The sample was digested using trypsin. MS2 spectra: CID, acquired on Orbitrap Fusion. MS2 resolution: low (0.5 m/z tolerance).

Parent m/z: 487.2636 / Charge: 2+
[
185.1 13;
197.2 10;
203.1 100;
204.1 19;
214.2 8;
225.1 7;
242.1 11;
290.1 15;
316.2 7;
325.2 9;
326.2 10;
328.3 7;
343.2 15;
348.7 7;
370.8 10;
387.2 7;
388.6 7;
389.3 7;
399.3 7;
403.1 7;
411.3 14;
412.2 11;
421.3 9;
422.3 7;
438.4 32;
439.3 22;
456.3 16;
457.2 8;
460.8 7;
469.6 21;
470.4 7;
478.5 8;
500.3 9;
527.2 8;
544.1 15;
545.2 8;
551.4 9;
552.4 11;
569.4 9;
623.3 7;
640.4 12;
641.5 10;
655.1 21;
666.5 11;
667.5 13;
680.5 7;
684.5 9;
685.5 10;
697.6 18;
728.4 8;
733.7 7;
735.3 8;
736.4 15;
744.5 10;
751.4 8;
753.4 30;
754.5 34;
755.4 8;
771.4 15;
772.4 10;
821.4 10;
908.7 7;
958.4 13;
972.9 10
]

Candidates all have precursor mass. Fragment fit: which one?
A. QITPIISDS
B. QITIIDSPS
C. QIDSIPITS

QITIIDSPS, labeled B. Matches among the b and y ions: 5 for A, 8 for B and 1 for C.

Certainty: 99%
Peak labels: 185.1: y2-H2O, 203.1: y2, 214.2: a2, 225.1: b2-NH3, 242.1: b2, 290.1: y3, 325.2: b3-H2O, 326.2: b3-NH3, 343.2: b3, 387.2: y4-H2O, 456.3: b4, 478.5: parent-H2O++, 551.4: b5-H2O, 552.4: b5-NH3, 569.4: b5, 684.5: b6, 753.4: b7-H2O, 754.5: b7-NH3, 755.4: b7-NH3 isotope, 771.4: b7